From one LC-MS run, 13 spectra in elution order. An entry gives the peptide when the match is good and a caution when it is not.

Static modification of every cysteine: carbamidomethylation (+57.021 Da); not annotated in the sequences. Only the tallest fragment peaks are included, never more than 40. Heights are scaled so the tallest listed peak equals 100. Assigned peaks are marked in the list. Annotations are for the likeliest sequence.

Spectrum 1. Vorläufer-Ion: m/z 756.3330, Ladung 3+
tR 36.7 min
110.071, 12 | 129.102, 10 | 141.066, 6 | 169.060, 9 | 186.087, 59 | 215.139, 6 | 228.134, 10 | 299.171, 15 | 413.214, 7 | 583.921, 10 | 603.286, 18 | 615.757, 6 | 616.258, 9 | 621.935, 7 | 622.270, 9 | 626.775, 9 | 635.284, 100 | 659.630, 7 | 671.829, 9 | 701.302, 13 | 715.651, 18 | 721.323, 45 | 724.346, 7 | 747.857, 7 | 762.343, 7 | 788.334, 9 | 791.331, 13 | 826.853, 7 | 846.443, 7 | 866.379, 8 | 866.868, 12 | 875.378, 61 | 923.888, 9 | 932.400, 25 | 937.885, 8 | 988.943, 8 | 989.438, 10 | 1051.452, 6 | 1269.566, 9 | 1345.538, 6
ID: no reliable match

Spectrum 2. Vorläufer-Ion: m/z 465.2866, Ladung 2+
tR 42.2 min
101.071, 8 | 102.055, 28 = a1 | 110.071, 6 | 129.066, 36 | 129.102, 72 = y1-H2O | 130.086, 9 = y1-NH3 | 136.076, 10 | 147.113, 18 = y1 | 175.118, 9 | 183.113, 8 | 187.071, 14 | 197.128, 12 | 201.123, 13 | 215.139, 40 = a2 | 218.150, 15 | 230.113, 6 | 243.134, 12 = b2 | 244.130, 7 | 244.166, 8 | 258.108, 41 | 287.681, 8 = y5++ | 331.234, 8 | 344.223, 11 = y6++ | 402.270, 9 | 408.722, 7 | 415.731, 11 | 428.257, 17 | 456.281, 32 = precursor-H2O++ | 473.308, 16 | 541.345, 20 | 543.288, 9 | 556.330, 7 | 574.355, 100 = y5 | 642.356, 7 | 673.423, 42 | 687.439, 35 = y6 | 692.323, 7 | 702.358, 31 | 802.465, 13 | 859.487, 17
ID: EIIGKLEK
Certainty: 55%
Other contenders: -

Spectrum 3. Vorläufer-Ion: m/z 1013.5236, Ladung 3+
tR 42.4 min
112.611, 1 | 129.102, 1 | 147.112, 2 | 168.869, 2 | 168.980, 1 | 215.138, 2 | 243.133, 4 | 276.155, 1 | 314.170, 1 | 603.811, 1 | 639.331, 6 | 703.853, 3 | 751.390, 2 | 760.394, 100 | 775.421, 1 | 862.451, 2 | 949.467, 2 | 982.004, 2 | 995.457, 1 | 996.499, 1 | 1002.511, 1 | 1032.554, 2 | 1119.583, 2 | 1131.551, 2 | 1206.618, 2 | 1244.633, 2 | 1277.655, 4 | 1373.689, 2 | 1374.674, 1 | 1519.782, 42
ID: unknown

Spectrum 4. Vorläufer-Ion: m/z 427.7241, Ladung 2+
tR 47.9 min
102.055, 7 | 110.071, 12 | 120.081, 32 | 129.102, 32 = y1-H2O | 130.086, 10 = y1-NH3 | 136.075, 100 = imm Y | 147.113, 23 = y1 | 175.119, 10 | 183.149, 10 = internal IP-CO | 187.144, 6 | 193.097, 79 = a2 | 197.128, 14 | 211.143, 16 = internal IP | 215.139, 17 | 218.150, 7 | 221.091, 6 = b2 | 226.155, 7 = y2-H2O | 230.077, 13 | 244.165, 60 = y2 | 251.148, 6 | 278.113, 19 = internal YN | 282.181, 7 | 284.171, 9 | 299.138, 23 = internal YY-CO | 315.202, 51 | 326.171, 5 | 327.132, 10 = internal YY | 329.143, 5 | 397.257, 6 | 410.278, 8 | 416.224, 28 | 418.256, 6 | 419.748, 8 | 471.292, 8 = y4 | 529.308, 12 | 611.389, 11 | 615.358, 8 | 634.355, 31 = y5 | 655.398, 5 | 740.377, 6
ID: GYYNIPK
Certainty: 70%
Other contenders: -

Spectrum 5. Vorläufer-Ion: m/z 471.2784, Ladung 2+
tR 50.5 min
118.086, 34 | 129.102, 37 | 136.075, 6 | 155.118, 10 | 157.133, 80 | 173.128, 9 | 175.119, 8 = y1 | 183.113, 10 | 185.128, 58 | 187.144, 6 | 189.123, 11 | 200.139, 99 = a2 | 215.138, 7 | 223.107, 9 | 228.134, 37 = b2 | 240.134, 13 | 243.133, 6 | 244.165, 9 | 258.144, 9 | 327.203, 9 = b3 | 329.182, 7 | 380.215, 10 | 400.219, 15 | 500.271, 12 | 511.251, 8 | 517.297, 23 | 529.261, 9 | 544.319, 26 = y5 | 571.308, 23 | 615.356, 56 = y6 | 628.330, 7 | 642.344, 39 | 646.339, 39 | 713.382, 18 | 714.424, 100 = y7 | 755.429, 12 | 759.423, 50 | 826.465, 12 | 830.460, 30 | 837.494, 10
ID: NIVAGLQAR
Certainty: 75%
Other contenders: -
Another precursor seems to contribute: LAIEKEAAV (2+), giving y1 = 118.086, b2 = 185.128, y2 = 189.123, y5 = 517.297, y6 = 646.339, b7 = 755.429, y7 = 759.423, b8 = 826.465, y8 = 830.460

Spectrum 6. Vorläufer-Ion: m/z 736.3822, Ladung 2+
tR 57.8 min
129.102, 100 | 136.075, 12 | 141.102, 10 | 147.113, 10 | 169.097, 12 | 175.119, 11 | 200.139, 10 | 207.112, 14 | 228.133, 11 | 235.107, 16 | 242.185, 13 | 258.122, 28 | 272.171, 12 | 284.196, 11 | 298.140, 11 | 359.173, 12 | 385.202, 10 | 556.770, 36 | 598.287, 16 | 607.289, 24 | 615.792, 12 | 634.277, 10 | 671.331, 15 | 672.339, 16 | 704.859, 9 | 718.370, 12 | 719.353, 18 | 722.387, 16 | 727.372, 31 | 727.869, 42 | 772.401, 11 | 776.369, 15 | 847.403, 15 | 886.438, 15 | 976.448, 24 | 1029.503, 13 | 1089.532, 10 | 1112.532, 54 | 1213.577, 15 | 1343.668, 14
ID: not identified

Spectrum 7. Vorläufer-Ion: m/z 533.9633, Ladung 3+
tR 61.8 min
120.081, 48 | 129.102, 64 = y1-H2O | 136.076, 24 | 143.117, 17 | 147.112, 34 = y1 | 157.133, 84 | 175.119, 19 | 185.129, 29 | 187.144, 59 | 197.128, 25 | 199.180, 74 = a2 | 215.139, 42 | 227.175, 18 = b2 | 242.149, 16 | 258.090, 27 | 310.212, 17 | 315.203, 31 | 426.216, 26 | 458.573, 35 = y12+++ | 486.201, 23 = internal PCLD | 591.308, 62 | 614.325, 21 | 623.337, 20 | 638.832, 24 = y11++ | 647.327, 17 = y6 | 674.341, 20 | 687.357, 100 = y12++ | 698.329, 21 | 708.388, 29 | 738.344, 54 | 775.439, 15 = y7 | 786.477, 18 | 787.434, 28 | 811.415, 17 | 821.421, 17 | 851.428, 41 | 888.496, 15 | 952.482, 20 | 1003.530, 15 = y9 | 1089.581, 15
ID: IIPCLDIKDGQTVK
Certainty: 90%
Other contenders: -

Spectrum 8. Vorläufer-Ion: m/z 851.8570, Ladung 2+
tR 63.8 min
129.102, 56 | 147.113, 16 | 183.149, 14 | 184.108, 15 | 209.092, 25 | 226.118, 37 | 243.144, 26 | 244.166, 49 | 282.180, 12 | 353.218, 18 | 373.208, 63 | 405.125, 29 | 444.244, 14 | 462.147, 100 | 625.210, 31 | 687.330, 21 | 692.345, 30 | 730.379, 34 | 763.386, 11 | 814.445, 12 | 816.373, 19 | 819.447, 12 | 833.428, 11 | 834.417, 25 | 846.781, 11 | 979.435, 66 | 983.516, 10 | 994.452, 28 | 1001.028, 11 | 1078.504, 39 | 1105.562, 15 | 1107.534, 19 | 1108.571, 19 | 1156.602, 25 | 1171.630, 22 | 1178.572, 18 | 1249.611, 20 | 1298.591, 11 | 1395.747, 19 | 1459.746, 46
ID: not identified
Some peaks fit a peptide that may have been co-isolated: NKPIAAICAAPM[Oxidation]MLGK (2+), giving y1 = 147.113, b2 = 243.144, y6 = 692.345, y7 = 763.386, y8 = 834.417, y9 = 994.452, y10 = 1107.534, y11 = 1178.572, y12 = 1249.611, y14 = 1459.746

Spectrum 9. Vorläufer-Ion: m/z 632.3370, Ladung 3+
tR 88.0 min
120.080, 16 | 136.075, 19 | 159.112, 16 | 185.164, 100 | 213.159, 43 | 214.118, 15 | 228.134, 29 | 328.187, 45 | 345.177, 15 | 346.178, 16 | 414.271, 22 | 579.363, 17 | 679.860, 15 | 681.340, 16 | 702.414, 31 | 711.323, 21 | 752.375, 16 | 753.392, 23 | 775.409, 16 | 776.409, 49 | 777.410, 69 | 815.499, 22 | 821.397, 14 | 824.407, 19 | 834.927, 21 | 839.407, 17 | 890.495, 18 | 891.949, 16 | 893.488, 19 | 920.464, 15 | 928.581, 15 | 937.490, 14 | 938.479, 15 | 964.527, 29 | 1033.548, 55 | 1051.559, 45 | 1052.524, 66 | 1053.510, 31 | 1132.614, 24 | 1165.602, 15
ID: no confident match

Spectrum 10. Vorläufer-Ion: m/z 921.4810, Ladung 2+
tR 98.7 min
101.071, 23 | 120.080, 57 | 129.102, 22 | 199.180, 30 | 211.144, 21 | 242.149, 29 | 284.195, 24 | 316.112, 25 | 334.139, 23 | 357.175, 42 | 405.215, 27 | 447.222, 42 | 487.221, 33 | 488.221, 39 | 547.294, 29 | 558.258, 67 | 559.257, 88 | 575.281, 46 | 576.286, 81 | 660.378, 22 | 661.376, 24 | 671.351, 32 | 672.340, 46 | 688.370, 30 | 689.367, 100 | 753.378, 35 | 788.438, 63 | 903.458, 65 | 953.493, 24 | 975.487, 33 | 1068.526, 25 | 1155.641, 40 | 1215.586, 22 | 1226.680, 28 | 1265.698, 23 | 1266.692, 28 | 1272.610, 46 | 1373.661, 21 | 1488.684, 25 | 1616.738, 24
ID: not identified
Some peaks fit a peptide that may have been co-isolated: LLGADTGFDSIGEFTTAK (2+), giving b3 = 284.195, y7 = 753.378, y9 = 953.493, y10 = 1068.526, y11 = 1215.586, y12 = 1272.610, y13 = 1373.661, y14 = 1488.684, y16 = 1616.738

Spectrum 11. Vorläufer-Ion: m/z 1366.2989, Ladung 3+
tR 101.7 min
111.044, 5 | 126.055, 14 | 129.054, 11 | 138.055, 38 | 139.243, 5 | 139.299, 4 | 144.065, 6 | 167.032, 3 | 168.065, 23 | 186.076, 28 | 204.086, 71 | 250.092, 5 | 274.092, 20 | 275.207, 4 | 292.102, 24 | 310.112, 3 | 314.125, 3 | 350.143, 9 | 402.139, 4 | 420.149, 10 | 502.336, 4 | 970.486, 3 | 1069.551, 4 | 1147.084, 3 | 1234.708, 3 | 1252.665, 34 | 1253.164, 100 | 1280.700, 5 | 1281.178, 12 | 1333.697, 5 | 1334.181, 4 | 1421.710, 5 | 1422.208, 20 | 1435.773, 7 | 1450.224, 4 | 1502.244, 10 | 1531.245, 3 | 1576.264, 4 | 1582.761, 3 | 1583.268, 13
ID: unknown

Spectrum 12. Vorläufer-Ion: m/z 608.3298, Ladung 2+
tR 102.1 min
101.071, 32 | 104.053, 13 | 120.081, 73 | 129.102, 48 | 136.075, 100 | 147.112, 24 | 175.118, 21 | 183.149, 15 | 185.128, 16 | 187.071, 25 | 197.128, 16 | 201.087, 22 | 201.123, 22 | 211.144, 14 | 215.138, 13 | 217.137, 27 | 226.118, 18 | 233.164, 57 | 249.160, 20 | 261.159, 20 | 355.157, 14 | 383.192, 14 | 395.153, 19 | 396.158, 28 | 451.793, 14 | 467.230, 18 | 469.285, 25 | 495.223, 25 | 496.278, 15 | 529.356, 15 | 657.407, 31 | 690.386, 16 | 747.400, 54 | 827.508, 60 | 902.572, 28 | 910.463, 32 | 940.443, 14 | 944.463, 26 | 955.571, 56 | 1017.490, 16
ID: unassigned

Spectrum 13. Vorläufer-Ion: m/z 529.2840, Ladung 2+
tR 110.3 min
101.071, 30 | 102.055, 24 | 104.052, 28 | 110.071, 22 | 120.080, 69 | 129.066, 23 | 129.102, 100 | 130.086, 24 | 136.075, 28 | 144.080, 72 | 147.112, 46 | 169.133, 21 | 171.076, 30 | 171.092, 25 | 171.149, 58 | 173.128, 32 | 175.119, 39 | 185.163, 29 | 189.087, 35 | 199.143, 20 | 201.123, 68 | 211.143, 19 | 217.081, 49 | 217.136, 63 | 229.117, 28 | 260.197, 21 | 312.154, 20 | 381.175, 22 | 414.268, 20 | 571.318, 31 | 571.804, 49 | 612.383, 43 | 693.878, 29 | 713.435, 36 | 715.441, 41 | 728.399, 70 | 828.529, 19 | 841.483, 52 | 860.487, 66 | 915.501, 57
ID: not identified

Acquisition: The proteins were cleaved with trypsin. Spectra were recorded on Orbitrap Exploris 480 using HCD fragmentation.